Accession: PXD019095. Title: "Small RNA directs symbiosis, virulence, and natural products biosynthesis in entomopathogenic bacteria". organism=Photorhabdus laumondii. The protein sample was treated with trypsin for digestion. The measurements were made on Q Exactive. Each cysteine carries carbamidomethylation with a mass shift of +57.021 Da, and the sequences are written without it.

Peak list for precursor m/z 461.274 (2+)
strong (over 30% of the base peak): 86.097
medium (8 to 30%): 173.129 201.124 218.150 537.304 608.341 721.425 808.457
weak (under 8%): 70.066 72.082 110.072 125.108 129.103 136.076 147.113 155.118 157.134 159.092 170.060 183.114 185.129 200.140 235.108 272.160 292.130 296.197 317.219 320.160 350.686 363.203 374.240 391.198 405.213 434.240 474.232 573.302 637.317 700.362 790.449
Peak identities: 86.10: imm L/I, 608.34: y6, 173.13: a2, 201.12: b2, 808.46: y8, 721.43: y7, 537.30: y5, 218.15: y2, 374.24: y4, 296.20: b3-H2O, 391.20: AYGV internal, 147.11: y1, 292.13: AYG internal, 129.10: y1-H2O, 317.22: y3, 185.13: IA internal, 157.13: IA-CO internal, 272.16: SIA internal, 320.16: YGV internal, 183.11: b2-H2O, 136.08: imm Y, 405.21: IAYG internal, 200.14: y2-H2O, 72.08: imm V, 790.45: y8-H2O, 235.11: AY internal
Peptide call: LSIAYGVAK
Est. probability: 99%
Mods: none; Theoretical neutral mass: 920.5331 Da; Backbone bonds with an ion: 8 of 8; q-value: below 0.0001; Source protein: Enoyl-[acyl-carrier-protein] reductase [NADH] (fabI, A0A6L9JFZ7); Measured neutral mass: 920.533 Da; Order not shown by the fragments: none